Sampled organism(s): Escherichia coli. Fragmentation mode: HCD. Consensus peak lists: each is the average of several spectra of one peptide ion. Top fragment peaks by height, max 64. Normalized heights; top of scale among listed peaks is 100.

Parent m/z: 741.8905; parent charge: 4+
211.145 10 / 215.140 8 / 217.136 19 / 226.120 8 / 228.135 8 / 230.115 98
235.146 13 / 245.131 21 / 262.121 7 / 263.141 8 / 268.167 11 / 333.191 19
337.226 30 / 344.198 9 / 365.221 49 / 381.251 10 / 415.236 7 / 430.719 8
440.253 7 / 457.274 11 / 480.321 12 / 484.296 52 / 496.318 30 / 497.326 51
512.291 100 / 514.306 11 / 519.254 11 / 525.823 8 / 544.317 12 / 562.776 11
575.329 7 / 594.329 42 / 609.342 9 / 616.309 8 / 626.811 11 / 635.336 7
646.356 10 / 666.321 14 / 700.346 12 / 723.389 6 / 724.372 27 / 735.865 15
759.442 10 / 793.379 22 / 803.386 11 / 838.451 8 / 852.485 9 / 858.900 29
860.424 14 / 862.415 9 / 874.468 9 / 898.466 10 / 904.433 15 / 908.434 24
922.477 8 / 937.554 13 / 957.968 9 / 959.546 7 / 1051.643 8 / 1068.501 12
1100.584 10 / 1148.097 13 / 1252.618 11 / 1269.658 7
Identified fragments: 268.167 -> int(PVA) | 333.191 -> y3 | 381.251 -> int(PVAL) | 480.321 -> int(PVALV) | 519.254 -> y5 | 525.823 -> b10^2 | 626.811 -> y11^2 | 666.321 -> y6 | 700.346 -> y12^2 | 735.865 -> y13^2 | 793.379 -> y14^2 | 803.386 -> y7 | 858.900 -> y15^2 | 904.433 -> y8 | 908.434 -> y16^2 | 937.554 -> b9 | 957.968 -> y17^2 | 1148.097 -> y21^2 | 1252.618 -> y11
Candidates:
  TVINNKPVALVVMDAFGKYTHFADASR [99%]
Mods: none
Share of listed intensity explained: 25%
Cleavages seen: 14 of 26
Protein's organism: Escherichia coli
Residues whose order the peaks leave open: T1-K6, P7-A9, G17-Y19, A23-D24, A25-R27